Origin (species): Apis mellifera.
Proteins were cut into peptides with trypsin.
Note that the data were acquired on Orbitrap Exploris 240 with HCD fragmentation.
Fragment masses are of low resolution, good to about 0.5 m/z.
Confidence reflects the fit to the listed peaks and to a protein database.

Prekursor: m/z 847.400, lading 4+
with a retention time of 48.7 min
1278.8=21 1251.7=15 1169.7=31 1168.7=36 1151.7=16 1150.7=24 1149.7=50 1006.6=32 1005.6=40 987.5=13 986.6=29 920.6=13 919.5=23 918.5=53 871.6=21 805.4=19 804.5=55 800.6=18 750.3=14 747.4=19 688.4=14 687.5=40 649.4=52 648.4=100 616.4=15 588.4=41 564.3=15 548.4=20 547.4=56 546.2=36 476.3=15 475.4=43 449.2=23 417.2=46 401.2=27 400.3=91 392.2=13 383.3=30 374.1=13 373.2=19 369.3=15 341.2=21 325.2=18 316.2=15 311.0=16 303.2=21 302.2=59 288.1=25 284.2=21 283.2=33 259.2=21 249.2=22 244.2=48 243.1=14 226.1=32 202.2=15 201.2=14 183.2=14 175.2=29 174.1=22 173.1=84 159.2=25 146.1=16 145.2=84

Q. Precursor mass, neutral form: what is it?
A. 3385.571 Da, which is the difference m/z − 1.00728 multiplied by 4.

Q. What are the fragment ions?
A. {"a2": 145.2, "Imm-W": 159.2, "b2": 173.1, "y1": 175.2, "b3": 302.2, "y2": 303.2, "y3-NH3": 383.3, "y3": 400.3, "y3 isotope": 401.2, "b4": 449.2, "y4": 547.4, "y4 isotope": 548.4, "b5": 564.3, "y5": 648.4, "y5 isotope": 649.4, "y6": 747.4, "b6": 750.3, "y7": 804.5, "y7 isotope": 805.4, "y8": 918.5, "y8 isotope": 919.5, "y9": 1005.6, "y9 isotope": 1006.6, "y20++": 1149.7, "y10": 1168.7, "y10 isotope": 1169.7}

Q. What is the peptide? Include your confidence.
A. TAEFDWNKPINSGFYSTIM(ox)YSNGVTFPQR
Match confidence: 0.99

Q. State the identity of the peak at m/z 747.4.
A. m/z 747.4, ion y6, the last 6 residues (VTFPQR), charge 1+.

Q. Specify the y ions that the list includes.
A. y1, y2, y3, y4, y5, y6, y7, y8, y9, y10 and y20.

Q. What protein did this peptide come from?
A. Hexamerin 70c (Hex70c, A0A8U1C2Y4), residues 284 to 312.